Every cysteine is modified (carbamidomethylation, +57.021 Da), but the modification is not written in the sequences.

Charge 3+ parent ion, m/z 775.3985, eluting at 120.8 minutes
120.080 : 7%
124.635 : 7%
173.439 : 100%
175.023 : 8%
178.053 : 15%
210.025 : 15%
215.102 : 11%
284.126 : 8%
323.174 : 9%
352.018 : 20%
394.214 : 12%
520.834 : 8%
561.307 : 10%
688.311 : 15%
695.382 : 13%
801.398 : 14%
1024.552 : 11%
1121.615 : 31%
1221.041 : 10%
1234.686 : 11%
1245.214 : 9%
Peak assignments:
mz,ion
695.382,y(7)
1024.552,y(10)
1121.615,y(11)
561.307,y(11)^2
1234.686,y(12)
215.102,b(2)
284.126,b(3)-18
Best match: VDSTPGPAAYMLPVVMGPHTVGK [60%]

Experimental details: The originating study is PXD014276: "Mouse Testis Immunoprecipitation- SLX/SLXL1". Sample species: Mus musculus. Sample conditions: material: testis lysate; treatment: SLX/SLXL1 antibody immunoprecipitation. Cleavage enzyme: trypsin. The fragmentation method was HCD.